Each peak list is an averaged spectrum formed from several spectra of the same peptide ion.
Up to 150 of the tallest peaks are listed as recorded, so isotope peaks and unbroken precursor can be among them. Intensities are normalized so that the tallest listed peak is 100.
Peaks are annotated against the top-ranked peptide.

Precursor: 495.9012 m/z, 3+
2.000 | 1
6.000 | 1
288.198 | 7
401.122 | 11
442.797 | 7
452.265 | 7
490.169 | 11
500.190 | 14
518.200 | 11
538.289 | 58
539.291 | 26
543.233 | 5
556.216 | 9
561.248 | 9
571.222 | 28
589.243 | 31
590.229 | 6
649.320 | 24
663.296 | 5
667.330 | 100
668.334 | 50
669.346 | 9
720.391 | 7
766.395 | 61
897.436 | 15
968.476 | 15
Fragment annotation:
288.198,y(2)
401.122,b(4)-H2O
500.190,b(5)-H2O
518.200,b(5)
538.289,y(4)
539.291,y(4) isotope
561.248,a(6)
571.222,b(6)-H2O
589.243,b(6)
649.320,y(5)-H2O
667.330,y(5)
668.334,y(5) isotope
669.346,y(5) 2nd isotope
766.395,y(6)
897.436,y(7)
968.476,y(8)
Call: SDDTVAMVESYLR - confident, 99%
Modifications: none | Chemical formula: C62H100N16O24S | Monoisotopic mass: 1484.6817 Da | Stretches of unproven order: S1-V5, S10-Y11, L12-R13

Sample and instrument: Organism(s): Zea mays. Ion dissociation was performed by CID.